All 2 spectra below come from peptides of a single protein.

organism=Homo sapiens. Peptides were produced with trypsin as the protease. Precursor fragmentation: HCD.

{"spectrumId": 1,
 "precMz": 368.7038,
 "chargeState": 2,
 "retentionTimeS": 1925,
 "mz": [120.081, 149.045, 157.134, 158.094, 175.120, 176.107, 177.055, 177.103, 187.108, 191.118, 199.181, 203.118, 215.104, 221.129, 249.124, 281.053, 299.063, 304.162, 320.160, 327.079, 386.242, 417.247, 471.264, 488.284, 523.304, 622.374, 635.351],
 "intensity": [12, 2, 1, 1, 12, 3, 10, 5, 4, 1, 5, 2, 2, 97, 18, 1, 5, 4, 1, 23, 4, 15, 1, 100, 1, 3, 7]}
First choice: TFALER
ID confidence: 98%
Peaks accounted for: {"immonium F": 120.081, "y1-NH3": 158.094, "y1": 175.120, "a2": 221.129, "b2": 249.124, "y2": 304.162, "b3": 320.160, "y3": 417.247, "y4": 488.284, "y5": 635.351}

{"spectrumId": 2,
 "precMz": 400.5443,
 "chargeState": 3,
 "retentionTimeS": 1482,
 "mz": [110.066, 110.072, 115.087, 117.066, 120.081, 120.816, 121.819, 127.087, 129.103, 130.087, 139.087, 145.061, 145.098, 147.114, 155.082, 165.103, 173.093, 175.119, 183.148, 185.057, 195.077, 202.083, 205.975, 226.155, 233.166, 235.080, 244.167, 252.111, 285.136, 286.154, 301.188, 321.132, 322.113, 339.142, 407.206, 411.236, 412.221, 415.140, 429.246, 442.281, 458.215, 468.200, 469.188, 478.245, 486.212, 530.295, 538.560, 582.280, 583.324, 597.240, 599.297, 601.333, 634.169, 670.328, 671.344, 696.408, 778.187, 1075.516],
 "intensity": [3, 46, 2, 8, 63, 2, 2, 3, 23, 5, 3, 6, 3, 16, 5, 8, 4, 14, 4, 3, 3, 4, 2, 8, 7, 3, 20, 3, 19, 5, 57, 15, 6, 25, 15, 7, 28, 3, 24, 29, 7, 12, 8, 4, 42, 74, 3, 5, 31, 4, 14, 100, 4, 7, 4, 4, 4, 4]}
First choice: SNHFIATQGPK
ID confidence: 99%
Peaks accounted for: {"immonium H": 110.072, "immonium F": 120.081, "internal-GP-CO": 127.087, "y1-H2O": 129.103, "y1-NH3": 130.087, "internal-AT-CO": 145.098, "y1": 147.114, "internal-GP": 155.082, "internal-AT": 173.093, "b2-NH3": 185.057, "b2": 202.083, "y2-H2O": 226.155, "y2": 244.167, "internal-NH": 252.111, "internal-HF": 285.136, "y3": 301.188, "b3-H2O": 321.132, "b3-NH3": 322.113, "b3": 339.142, "y4-H2O": 411.236, "y4-NH3": 412.221, "y4": 429.246, "a4": 458.215, "b4-H2O": 468.200, "b4-NH3": 469.188, "b4": 486.212, "y5": 530.295, "y6-H2O": 583.324, "b5": 599.297, "y6": 601.333, "b6": 670.328, "y7-H2O": 696.408}

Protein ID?
Receptor-type tyrosine-protein phosphatase U (PTPRU, Q92729).

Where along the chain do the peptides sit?
SNHFIATQGPK (955-965), TFALER (1029-1034).

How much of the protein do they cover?
The coverage comes to 17 of 1446 residues, or 1%.